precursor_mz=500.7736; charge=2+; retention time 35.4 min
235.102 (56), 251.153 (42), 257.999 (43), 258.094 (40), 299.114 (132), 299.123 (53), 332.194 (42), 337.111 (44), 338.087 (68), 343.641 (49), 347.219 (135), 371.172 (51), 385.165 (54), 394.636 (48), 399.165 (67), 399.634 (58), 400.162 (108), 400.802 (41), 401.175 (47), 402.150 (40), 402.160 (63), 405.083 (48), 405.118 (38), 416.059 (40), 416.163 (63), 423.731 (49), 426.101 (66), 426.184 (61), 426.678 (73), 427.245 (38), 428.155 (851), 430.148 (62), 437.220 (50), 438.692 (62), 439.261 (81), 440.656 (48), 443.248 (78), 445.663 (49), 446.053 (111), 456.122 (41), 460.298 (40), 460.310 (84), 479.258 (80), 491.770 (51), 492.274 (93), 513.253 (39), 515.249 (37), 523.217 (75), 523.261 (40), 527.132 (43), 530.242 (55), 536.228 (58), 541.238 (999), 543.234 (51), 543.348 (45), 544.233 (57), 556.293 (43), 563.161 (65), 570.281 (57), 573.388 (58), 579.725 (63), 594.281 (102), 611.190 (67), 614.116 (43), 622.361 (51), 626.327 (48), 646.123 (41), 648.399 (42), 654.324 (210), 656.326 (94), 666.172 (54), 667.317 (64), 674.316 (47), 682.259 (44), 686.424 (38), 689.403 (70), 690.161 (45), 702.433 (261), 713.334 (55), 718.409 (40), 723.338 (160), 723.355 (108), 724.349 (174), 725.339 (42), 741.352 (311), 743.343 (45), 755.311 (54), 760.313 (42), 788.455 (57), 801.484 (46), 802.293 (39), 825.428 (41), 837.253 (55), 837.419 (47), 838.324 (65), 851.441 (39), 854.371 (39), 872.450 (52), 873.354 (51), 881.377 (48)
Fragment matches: none
Candidates: no reliable match
Neutral mass: 999.533 Da

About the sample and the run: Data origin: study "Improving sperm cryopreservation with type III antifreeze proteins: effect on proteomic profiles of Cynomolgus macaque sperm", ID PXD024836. Cleaved with trypsin. The data come from timsTOF Pro.